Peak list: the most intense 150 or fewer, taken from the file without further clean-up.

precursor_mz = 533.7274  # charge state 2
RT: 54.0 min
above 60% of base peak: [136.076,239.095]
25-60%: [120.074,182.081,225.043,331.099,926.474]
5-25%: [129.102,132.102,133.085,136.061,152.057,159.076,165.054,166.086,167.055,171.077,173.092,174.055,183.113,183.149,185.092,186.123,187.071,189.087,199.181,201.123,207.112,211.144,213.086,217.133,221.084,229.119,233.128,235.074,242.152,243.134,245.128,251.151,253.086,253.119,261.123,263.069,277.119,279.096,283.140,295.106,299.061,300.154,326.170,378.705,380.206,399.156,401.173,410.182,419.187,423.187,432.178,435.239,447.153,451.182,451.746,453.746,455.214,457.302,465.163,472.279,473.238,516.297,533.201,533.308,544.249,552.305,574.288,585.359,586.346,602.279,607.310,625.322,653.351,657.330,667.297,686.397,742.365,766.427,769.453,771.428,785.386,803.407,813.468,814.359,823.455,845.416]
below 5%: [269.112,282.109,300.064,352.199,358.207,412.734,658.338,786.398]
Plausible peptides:
1. FPLDEPDSM[+15.9949] 90%
Calculated monoisotopic mass: 1065.4325 Da
Mass error: +7.3 ppm
Cleavages seen: 5 of 8
Species: Homo sapiens
Residues the ladder does not order: F1-P2, P6-D7, S8-M9
Assignments:
a2	217.133
y2	253.086
b2	245.128
b5	602.279
y4	465.163
y4-H2O	447.153
y2-CH4SO	189.087
b7	814.359
b4	473.238
a5	574.288
y2-H2O	235.074
b3	358.207

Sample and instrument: This one is from Homo sapiens. Recorded for this sample: strain: C1R.B*35:01; material: B-lymphoblastoid cells; genotype: transfected with HLA-B*35:01; treatment: uninfected; extract: HLA class I peptides immunopurified with W6/32 antibody; fraction: pool 1. Peptides analyzed as is, no protease digest. Data were collected on Q Exactive.